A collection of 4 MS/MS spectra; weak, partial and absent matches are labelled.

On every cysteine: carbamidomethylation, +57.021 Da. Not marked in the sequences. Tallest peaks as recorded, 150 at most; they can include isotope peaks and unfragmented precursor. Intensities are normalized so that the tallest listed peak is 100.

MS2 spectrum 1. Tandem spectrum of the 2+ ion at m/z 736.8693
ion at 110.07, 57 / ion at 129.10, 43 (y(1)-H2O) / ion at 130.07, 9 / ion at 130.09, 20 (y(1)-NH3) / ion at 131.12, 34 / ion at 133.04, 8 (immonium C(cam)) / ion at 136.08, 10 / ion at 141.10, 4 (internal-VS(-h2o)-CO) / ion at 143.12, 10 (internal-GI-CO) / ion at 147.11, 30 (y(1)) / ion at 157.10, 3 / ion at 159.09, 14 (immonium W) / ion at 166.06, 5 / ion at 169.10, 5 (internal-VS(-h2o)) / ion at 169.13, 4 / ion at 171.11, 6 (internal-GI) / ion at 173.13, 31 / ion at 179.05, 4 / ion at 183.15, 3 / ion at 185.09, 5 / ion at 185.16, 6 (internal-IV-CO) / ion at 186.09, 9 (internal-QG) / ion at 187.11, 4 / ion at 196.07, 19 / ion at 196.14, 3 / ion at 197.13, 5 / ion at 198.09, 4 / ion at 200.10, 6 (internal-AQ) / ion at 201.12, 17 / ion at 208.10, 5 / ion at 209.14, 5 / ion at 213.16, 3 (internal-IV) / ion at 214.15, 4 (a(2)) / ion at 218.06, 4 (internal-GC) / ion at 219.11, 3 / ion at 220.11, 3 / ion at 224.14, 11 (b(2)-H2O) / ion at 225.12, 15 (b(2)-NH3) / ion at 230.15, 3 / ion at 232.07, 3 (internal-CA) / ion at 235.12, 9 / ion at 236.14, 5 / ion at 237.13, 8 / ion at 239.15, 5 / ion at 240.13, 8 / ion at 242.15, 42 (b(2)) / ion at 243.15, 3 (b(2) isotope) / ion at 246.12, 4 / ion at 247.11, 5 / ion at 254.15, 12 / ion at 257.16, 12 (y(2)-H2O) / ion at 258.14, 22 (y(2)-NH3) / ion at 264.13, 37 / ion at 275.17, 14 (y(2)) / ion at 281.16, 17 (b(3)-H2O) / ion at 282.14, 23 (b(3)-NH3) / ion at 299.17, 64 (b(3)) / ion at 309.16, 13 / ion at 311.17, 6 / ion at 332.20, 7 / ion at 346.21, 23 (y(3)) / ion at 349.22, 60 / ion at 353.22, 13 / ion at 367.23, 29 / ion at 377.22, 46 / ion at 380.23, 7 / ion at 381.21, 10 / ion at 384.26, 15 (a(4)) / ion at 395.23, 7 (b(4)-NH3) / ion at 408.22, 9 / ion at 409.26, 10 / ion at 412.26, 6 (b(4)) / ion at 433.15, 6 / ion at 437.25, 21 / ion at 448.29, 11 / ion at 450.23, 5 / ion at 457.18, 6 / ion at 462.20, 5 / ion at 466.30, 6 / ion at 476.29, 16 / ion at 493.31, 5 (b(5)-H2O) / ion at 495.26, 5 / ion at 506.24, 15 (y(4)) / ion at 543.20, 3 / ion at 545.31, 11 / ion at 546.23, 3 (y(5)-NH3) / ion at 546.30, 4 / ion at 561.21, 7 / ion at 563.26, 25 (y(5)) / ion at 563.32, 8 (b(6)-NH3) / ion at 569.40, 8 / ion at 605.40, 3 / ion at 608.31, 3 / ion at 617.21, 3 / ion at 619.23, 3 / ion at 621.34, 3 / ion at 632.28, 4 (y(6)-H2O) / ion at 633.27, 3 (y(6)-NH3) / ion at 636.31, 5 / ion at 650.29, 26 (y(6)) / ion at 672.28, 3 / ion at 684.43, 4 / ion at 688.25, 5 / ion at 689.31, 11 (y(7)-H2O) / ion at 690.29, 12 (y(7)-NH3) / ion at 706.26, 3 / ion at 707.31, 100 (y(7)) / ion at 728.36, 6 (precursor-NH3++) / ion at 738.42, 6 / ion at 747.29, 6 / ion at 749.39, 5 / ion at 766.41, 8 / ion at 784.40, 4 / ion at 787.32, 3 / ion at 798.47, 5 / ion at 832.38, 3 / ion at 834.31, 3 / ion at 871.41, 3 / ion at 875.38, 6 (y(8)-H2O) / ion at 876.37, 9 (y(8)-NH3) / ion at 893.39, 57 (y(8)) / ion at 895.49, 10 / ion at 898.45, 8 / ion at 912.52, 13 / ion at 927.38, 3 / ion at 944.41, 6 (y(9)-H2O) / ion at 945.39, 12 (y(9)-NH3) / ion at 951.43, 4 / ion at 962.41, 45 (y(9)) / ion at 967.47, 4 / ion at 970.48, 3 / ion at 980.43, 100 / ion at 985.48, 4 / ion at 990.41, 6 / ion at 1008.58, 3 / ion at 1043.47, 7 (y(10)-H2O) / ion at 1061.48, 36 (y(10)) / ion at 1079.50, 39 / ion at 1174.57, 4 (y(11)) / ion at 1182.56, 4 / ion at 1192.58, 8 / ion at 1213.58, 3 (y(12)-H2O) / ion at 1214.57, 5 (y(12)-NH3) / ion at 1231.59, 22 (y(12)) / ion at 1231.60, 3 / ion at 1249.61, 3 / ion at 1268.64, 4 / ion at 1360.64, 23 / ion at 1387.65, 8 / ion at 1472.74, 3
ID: LQGIVS(-h2o)WGSGCAQK
Posterior probability: 90%
Could also be: n/a
Formula: C64H101N19O19S
Explained intensity: 47%
Species: Bos taurus

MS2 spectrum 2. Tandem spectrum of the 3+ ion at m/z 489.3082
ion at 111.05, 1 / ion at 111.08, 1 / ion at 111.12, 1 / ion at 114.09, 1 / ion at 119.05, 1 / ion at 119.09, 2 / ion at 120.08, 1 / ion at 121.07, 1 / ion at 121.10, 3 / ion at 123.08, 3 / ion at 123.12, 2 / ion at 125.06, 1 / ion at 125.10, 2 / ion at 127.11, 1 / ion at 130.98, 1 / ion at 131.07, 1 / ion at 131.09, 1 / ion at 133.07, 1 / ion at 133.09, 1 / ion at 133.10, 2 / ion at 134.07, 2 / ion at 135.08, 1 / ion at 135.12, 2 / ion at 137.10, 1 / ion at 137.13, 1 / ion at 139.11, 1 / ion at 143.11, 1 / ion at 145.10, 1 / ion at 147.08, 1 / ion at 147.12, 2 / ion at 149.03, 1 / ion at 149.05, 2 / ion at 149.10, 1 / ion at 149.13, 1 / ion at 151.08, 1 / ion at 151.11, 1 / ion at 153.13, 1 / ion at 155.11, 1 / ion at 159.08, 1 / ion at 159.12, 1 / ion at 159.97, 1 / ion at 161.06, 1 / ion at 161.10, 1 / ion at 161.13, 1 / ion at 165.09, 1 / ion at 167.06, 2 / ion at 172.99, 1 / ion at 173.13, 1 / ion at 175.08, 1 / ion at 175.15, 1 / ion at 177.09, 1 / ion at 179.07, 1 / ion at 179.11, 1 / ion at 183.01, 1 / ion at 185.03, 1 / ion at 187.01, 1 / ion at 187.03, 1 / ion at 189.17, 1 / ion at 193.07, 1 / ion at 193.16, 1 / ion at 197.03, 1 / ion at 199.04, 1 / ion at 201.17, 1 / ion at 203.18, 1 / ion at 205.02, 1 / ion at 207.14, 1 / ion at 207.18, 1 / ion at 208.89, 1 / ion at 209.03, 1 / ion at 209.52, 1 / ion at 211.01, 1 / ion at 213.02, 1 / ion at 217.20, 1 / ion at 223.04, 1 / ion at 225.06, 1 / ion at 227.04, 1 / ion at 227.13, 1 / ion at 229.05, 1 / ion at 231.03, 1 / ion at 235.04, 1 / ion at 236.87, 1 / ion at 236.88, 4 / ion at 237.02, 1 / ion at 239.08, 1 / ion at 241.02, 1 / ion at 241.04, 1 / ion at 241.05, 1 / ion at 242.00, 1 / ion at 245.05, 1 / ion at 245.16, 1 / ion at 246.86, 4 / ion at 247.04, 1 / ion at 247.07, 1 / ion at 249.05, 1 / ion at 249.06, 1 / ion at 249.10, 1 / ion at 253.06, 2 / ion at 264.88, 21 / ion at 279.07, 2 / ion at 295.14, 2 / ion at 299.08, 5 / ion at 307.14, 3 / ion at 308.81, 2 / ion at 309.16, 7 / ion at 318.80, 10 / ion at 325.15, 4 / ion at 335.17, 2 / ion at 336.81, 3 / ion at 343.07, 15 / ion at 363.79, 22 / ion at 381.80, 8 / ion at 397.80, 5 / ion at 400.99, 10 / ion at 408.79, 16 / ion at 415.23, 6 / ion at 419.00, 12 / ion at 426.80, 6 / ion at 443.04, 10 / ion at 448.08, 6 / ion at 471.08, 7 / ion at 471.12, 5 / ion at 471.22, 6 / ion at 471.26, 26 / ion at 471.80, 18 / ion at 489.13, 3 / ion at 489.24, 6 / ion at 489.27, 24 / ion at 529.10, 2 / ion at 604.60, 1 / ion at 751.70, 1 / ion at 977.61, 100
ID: unassigned

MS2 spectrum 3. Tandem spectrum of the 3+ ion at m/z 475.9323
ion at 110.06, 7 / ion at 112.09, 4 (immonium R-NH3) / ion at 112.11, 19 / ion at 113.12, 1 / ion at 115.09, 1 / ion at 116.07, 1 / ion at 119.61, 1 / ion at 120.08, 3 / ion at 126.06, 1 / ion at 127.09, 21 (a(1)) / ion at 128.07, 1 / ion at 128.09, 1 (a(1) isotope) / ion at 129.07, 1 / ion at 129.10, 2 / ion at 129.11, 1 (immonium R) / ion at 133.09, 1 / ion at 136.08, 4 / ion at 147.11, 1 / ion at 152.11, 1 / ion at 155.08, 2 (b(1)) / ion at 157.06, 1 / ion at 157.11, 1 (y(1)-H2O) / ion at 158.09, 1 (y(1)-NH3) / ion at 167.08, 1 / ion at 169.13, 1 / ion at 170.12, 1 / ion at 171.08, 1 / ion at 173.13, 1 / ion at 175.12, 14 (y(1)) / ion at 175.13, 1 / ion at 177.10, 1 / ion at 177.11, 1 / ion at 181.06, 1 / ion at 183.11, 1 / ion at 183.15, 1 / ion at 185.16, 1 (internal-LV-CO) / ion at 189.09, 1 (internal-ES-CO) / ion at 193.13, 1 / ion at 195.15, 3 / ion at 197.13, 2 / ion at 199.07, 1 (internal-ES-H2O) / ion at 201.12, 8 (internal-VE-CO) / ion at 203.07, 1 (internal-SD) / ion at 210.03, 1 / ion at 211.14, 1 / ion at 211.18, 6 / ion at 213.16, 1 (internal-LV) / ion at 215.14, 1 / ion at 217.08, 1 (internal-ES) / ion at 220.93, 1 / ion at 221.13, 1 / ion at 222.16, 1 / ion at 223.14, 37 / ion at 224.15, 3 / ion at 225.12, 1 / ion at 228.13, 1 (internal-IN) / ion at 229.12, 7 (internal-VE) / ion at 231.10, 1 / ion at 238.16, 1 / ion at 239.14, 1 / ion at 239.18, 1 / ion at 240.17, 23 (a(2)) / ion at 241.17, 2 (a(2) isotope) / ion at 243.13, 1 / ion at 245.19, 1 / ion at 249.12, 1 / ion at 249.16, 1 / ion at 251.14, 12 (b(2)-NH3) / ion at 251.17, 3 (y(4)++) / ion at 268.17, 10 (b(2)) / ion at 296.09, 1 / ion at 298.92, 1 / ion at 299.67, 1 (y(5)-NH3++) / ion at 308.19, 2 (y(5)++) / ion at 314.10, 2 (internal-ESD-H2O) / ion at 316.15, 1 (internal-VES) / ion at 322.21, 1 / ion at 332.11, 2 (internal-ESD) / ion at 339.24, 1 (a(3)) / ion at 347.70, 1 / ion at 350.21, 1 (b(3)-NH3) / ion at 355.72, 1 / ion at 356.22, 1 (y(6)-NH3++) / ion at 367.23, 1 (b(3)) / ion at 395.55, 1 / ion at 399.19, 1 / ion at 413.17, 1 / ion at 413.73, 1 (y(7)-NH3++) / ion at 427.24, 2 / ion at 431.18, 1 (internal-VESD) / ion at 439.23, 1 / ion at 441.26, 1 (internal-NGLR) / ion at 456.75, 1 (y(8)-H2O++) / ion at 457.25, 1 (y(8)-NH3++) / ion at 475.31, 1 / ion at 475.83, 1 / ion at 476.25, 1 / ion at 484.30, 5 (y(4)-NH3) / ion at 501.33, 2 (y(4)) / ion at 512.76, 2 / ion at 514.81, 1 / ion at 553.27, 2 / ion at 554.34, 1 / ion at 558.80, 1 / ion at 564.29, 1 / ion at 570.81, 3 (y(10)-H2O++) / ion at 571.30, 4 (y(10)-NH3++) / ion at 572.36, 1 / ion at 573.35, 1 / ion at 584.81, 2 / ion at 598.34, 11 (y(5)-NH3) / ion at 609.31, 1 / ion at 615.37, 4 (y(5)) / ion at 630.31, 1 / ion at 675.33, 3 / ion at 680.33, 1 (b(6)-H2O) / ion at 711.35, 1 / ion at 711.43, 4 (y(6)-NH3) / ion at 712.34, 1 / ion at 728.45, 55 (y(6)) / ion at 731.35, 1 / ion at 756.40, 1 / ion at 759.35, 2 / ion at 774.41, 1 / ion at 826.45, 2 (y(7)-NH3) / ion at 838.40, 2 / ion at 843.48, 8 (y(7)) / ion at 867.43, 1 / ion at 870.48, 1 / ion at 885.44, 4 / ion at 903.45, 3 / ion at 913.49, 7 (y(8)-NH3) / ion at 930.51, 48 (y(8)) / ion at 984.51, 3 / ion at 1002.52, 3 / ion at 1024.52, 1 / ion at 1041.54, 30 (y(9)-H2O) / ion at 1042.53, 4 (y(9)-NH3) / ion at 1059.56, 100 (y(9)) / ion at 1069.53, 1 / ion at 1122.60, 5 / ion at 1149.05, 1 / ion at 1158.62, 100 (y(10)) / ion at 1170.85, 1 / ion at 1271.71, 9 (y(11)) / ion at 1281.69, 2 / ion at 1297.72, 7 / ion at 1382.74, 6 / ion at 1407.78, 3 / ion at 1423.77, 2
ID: (+26)-QLVESDINGLRR
Posterior probability: 85%
Could also be: n/a
Explained intensity: 73%

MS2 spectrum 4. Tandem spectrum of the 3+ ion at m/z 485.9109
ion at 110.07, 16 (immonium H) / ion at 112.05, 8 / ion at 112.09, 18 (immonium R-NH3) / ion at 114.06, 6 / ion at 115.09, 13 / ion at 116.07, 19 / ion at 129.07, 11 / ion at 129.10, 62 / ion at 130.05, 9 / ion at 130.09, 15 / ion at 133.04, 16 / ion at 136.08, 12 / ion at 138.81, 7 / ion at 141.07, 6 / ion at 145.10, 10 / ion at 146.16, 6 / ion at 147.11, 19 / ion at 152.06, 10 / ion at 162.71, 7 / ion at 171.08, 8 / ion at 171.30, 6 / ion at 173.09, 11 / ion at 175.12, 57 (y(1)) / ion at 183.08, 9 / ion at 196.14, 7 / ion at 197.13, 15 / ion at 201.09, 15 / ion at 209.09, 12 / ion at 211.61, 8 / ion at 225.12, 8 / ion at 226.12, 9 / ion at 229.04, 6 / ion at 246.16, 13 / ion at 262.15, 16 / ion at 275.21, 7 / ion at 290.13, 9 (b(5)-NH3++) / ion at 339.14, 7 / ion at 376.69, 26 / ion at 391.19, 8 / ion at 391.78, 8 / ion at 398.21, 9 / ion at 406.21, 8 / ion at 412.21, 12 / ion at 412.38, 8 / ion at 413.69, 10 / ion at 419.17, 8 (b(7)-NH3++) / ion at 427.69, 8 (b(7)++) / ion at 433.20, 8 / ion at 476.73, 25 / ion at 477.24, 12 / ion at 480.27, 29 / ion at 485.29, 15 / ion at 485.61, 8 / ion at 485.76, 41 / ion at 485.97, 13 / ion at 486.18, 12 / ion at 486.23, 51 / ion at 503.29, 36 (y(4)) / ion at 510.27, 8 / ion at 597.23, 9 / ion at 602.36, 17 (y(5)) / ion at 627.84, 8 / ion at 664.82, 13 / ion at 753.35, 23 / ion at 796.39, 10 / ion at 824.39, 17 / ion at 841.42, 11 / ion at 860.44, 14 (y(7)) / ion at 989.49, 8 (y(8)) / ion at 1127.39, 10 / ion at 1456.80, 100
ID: KSNHEEEVNTLR
Posterior probability: 90%
Could also be: n/a
Formula: C59H98N20O23
Explained intensity: 17%

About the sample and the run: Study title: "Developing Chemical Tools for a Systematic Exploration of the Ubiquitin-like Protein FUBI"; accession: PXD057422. Taxonomy: Homo sapiens. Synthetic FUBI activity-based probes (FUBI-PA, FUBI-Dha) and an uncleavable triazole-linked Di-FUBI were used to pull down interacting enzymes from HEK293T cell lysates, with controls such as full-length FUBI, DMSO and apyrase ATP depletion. Digestion of the proteins employed trypsin. The instrument was Orbitrap Exploris 480. These are deconvoluted peaks, so an ion of higher charge, the precursor included, can appear at its 1+ m/z.